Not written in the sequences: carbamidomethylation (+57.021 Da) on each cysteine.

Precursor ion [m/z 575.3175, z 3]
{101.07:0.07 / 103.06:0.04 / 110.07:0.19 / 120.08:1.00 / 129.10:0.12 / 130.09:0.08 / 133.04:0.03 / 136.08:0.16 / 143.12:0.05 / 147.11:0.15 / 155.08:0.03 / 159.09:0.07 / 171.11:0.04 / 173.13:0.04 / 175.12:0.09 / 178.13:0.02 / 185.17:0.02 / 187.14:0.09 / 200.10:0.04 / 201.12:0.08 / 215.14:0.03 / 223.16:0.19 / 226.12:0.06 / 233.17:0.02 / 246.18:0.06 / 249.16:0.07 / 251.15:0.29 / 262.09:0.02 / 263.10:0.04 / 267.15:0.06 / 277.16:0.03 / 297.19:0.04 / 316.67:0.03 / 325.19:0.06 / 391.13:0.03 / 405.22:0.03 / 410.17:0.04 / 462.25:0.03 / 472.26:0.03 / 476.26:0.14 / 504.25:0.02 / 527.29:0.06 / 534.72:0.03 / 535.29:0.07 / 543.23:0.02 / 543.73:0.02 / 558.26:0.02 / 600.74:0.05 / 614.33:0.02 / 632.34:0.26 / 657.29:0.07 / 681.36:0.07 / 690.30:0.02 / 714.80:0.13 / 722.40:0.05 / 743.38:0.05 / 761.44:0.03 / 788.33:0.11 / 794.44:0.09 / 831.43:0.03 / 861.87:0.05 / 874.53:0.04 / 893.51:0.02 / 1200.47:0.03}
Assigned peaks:
147.11 → y1 +K
535.29 → y5
632.34 → y6 +P
316.67 → y6 2+
831.43 → y8 +AQ
527.29 → b5
681.36 → b7 +PG
794.44 → b8 +L
893.51 → b9 +V
129.10 → y1-H2O
130.09 → y1-NH3
614.33 → y6-H2O
743.38 → y7-NH3
171.11 → a2
101.07 → imm. Q
120.08 → imm. F
Assignment: TPSIQPGLVAQPPSFGK 90%
PTMs: none; Elemental formula: C79H126N20O23; Monoisotopic mass: 1722.9305 Da; Error: +0.1 ppm; Matched intensity: 42%; Backbone bonds with an ion: 7 of 16; Protein: Nuclear pore complex protein Nup214 (NUP214, A0A8V1AHN3); Order taken from the database: T1-Q5, P6-G7, A10-Q11, P13-G16

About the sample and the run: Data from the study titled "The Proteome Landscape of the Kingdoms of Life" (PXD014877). Conditions of this sample: organism: Gallus gallus; fraction: high-pH fraction 7. The digestion used trypsin. Fragment spectra were generated by HCD and measured on Q Exactive.